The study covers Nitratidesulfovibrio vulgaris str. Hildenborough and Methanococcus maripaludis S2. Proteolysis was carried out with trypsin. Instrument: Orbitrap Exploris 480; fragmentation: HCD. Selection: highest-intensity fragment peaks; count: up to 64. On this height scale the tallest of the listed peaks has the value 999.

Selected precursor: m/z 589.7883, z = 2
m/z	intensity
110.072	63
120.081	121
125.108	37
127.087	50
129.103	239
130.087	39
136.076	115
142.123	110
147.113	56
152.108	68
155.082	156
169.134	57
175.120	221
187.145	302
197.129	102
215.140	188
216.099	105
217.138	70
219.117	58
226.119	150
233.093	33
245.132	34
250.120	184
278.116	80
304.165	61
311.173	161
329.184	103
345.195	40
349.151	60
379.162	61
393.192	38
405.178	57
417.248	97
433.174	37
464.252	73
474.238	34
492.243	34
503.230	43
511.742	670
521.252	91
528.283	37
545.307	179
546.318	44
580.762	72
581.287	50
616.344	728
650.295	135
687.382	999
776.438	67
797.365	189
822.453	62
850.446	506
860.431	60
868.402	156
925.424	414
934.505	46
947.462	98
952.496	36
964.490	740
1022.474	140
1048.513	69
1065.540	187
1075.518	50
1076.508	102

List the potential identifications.
GVPGAFEQSMR
Assignment confidence: very strong
Next best: none found

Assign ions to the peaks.
511.742 -> y9++, 925.424 -> y8, 129.103 -> a2, 175.120 -> y1, 797.365 -> y6, 311.173 -> b4, 868.402 -> y7, 226.119 -> PGA internal, 1022.474 -> y9, 650.295 -> y5, 120.081 -> imm(F), 521.252 -> y4, 405.178 -> FEQ internal, 393.192 -> y3
Likely interfering peptide: LTNYAAQLER, 2+, precursor 589.81. Ions: 215.140 -> b2, 304.165 -> y2, 329.184 -> b3, 417.248 -> y3, 545.307 -> y4, 616.344 -> y5, 687.382 -> y6, 850.446 -> y7, 964.490 -> y8, 1065.540 -> y9